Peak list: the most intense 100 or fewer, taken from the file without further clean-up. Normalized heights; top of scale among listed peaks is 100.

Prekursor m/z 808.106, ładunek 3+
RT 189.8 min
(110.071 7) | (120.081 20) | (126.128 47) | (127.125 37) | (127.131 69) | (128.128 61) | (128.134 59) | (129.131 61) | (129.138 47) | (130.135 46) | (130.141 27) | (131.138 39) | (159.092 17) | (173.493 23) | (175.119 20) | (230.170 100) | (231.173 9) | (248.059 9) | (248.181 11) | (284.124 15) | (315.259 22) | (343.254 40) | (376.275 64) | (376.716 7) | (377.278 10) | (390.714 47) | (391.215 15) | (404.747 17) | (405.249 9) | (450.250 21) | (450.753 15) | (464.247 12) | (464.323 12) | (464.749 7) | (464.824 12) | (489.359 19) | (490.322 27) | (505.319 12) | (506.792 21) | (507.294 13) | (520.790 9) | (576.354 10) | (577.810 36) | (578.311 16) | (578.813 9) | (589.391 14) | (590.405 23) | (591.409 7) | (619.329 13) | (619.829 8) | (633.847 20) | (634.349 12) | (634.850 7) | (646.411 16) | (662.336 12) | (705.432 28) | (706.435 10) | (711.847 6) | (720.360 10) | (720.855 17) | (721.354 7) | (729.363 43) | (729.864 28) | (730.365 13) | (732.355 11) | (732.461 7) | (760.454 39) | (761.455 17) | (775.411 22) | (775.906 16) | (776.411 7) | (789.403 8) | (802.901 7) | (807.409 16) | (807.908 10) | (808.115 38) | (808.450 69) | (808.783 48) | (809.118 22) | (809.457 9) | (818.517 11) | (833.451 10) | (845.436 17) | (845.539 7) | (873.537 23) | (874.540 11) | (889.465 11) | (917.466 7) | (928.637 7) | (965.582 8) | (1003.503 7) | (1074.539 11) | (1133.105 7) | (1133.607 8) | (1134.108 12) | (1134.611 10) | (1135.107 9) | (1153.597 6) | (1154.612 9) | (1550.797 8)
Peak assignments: y1+ (376.275); y2+ (489.359); y3+ (590.405); y4+ (705.432); y5+ (818.517); y6+ (965.582); b1+ (343.254); b4++ (390.714); b5++ (464.247); b6++ (520.790); b7+ (1154.612); b7++ (577.810); b10++ (729.363); b11++ (802.901); b8-H2O++ (619.329); b10-H2O++ (720.360); b10-NH3++ (720.855); a1+ (315.259); Imm-H (110.071); Imm-F (120.081); tag ion (230.170); reporter ion (126.128); reporter ion (127.125); reporter ion (127.131); reporter ion (128.128); reporter ion (128.134); reporter ion (129.131); reporter ion (129.138); reporter ion (130.135); reporter ion (130.141); reporter ion (131.138); tag ion iso1 (231.173); y1+ iso1 (377.278); b4++ iso1 (391.215); b5++ iso1 (464.749); b7++ iso1 (578.311); b7++ iso2 (578.813); y3+ iso1 (591.409); b8-H2O++ iso1 (619.829); y4+ iso1 (706.435); b10-NH3++ iso1 (721.354); b10++ iso1 (729.864); b10++ iso2 (730.365)
Sequences that fit:
1. [+229.1629]-LNEH[+57.0215]FLNTSDFLDTIK[+229.1629] (70%)
2. another sequence or form (30%)
Measured neutral mass: 2421.296 Da

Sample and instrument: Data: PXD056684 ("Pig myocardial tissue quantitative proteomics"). The sample under study is from Sus scrofa domesticus. Recorded for this sample: strain: Large White; material: myocardial tissue. Cleaved with trypsin. Instrument used: Orbitrap Fusion. Fragmentation used: HCD.